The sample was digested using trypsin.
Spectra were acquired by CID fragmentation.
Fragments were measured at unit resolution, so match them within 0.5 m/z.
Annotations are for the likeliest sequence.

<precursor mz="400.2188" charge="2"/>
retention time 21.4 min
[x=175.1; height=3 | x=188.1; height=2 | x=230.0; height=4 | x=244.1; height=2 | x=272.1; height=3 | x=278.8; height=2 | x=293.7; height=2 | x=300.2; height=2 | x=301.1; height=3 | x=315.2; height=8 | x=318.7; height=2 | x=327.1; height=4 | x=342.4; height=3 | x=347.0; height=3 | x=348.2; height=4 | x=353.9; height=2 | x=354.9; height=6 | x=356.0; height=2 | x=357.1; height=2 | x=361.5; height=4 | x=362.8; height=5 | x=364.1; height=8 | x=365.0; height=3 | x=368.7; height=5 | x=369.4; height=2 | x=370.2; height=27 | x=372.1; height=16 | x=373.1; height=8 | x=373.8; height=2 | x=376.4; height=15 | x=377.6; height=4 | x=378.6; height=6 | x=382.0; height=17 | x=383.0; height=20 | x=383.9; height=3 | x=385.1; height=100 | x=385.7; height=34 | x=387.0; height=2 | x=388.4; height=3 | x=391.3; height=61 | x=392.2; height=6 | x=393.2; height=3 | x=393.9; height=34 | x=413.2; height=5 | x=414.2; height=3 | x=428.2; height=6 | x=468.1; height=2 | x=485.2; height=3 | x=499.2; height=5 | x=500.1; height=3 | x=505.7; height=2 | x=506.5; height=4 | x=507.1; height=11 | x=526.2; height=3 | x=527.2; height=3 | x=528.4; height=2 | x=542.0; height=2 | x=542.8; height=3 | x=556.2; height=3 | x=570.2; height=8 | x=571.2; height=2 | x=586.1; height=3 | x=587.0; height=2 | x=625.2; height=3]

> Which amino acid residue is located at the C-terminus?
K, that is, lysine.

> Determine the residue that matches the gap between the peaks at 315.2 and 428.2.
The match is leucine or isoleucine (L/I): gap 113.0, residue mass 113.1.

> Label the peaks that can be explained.
| m/z | ion |
|---|---|
| 244.1 | y2 +PK |
| 315.2 | y3 +A |
| 428.2 | y4 +I |
| 499.2 | y5 +A |
| 570.2 | y6 +A |
| 230.0 | b2 +DN |
| 301.1 | b3 +A |
| 372.1 | b4 +A |
| 485.2 | b5 +I |
| 556.2 | b6 +A |
| 468.1 | b5-NH3 |
| 391.3 | precursor-H2O(2+) |
| 571.2 | y6 iso1 |

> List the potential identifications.
DNAAIAPK, 99%

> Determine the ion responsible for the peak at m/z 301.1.
m/z 301.1 corresponds to b3, i.e. the first 3 residues (DNA), charge 1+.